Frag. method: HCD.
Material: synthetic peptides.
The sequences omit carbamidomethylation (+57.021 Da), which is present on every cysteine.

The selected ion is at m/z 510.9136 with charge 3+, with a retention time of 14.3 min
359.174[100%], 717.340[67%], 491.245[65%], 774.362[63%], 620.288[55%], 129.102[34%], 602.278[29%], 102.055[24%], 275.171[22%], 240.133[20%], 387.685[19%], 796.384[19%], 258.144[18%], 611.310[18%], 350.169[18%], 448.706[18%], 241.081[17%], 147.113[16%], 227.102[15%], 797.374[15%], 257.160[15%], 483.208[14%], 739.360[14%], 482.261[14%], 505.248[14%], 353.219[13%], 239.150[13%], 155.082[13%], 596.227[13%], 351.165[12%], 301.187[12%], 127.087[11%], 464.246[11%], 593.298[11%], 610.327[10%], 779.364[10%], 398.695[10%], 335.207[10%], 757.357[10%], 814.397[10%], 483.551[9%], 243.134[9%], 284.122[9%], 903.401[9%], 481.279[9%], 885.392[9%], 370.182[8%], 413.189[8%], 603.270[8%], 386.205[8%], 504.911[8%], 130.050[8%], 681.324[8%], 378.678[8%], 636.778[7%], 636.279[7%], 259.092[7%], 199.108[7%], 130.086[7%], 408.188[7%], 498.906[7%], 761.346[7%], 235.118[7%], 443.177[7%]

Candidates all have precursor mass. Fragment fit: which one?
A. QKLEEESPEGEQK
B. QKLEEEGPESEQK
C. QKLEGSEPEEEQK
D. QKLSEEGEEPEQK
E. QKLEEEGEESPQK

Final answer: B, QKLEEEGPESEQK. How many b and y ions match? 6 for A, 11 for B, 3 for C, 3 for D and 9 for E.

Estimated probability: 99%
Peak assignments: 147.113 -> y1, 275.171 -> y2, 491.245 -> y4, 620.288 -> y5, 717.340 -> y6, 359.174 -> y6++, 774.362 -> y7, 387.685 -> y7++, 903.401 -> y8, 257.160 -> b2, 814.397 -> b7, 129.102 -> y1-H2O, 130.086 -> y1-NH3, 258.144 -> y2-NH3, 386.205 -> y3-H2O, 602.278 -> y5-H2O, 350.169 -> y6-H2O++, 378.678 -> y7-H2O++, 885.392 -> y8-H2O, 239.150 -> b2-H2O, 240.133 -> b2-NH3, 353.219 -> b3-NH3, 481.279 -> b4-H2O, 482.261 -> b4-NH3, 739.360 -> b6-H2O, 370.182 -> b6-H2O++, 796.384 -> b7-H2O, 797.374 -> b7-NH3, 398.695 -> b7-H2O++, 504.911 -> precursor-H2O+++, 127.087 -> int(GP-CO), 155.082 -> int(GP), 199.108 -> int(PE-CO), 227.102 -> int(PE), 241.081 -> int(EE-H2O), 243.134 -> int(LE), 259.092 -> int(EE), 284.122 -> int(EGP), 443.177 -> int(PESE), 102.055 -> immonium E, 505.248 -> precursor-H2O+++ isotope